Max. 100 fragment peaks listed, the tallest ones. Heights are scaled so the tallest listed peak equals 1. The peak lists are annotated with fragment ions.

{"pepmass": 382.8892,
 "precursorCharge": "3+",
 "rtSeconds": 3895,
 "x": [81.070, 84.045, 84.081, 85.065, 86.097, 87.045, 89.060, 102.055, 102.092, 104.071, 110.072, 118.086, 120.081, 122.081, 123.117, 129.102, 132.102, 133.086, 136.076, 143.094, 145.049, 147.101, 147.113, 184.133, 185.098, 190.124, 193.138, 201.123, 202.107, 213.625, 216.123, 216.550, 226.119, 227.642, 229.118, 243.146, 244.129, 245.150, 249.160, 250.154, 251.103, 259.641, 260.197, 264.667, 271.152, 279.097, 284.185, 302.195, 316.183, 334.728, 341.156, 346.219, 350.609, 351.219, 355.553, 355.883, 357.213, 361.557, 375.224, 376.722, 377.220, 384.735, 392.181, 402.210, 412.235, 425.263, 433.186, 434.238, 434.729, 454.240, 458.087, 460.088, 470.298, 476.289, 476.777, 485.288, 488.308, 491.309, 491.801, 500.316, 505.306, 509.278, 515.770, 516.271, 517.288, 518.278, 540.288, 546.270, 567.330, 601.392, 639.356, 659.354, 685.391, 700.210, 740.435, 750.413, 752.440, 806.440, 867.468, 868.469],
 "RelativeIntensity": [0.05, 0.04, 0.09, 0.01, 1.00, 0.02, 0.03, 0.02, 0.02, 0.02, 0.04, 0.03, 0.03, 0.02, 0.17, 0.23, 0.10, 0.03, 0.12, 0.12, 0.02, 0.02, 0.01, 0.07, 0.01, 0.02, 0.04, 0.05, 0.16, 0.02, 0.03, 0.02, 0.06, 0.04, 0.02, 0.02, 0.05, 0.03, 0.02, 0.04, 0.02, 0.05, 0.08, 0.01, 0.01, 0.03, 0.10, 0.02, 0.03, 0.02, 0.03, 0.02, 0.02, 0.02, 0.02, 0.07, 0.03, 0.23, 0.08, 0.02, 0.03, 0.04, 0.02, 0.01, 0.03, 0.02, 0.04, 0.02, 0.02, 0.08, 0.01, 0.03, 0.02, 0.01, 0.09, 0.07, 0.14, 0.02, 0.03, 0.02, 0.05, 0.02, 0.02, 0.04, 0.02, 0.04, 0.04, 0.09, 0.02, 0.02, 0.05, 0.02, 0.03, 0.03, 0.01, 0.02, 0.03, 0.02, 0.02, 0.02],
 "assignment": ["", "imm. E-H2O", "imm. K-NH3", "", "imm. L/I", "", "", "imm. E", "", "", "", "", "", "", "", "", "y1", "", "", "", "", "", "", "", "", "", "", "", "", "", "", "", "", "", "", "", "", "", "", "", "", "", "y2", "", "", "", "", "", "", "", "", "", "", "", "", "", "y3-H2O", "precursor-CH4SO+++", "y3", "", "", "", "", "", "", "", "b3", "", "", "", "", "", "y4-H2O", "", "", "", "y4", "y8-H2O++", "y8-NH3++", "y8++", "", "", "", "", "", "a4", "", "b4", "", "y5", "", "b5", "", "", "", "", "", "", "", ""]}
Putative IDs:
1) M[Oxidation]ERIILDKL - 0.99
Modifications: oxidation on M1 | Matched intensity: 40% | Backbone bonds with an ion: 7 of 8 | Protein match: Cyclin-I (CCNI, Q14094) | Protein positions: 130-138 | Protein's organism: Homo sapiens

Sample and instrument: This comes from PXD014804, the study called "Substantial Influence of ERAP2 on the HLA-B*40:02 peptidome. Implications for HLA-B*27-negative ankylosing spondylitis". Species of origin: Homo sapiens. The study asks how the aminopeptidase ERAP2 shapes the peptide repertoire presented by HLA-B*40:02, an MHC class I allele linked to ankylosing spondylitis. HLA-B*40:02-bound peptides from wild-type and CRISPR ERAP2-knockout C1R-B*40:02 transfectant cells were compared by label-free quantitative LC-MS/MS, with three independent preparations per cell line. Proteolytic digestion was not part of the sample preparation. Instrument used: Q Exactive. Fragmentation used: HCD.